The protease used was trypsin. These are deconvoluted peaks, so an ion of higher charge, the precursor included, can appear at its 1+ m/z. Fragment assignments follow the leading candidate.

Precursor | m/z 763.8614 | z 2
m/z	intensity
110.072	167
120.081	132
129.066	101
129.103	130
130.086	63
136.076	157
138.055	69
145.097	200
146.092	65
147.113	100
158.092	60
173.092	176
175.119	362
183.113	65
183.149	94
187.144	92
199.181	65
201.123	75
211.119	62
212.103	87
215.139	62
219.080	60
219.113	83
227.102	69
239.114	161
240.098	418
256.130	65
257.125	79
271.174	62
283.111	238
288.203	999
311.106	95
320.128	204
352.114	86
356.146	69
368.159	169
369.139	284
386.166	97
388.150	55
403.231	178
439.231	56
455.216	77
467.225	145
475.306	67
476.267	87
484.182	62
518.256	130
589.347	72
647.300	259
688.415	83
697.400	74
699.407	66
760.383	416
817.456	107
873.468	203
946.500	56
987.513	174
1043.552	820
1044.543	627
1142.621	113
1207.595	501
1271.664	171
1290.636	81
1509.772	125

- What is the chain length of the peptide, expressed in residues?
  Its length is 13 residues.

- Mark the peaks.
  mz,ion
175.12,y1
288.20,y2
403.23,y3
518.26,y4
647.30,y5
760.38,y6
873.47,y7
987.51,y8
1207.60,y10
173.09,b2
320.13,b3
158.09,y1-NH3
271.17,y2-NH3
1290.64,y11-CH4SO
256.13,b3-CH4SO
145.10,a2
219.08,internal AM[Oxidation]
283.11,internal M[Oxidation]Y-CO
311.11,internal M[Oxidation]Y
136.08,imm Y

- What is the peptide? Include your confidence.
  #1 TAM[Oxidation]YGNLLEDDLR (prob. 99%)

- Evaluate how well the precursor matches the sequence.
  The theoretical value, m/z 763.8614, yields a relative error of 0.0 ppm.